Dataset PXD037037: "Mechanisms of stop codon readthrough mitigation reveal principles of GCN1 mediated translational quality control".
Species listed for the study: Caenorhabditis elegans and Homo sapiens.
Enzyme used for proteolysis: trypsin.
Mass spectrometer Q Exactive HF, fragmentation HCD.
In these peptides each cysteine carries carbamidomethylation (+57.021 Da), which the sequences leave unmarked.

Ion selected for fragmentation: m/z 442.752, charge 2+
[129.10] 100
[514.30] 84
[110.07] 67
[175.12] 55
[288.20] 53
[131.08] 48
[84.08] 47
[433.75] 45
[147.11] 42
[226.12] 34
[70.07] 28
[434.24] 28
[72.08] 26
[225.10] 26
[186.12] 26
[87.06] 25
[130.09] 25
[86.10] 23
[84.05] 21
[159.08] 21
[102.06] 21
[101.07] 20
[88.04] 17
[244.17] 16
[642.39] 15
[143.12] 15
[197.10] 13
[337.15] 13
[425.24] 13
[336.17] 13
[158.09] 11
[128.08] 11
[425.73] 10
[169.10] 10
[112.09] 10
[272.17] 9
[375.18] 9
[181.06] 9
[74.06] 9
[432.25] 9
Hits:
1. QNKPELR, 95%
Monoisotopic mass: 883.4876 Da | Explained intensity: 51% | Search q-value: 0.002 | Residues the ladder does not order: Q1-N2, P4-E5
What each peak is:
mz,ion
175.12,y1
288.20,y2
514.30,y4
642.39,y5
158.09,y1-NH3
225.10,b2-H2O
226.12,b4-NH3(2+)
101.07,a1
433.75,precursor-H2O(2+)
434.24,precursor-NH3(2+)
70.07,imm. P
84.05,imm. E-H2O
84.08,imm. K-NH3
86.10,imm. L/I
87.06,imm. N
102.06,imm. E
112.09,imm. R-NH3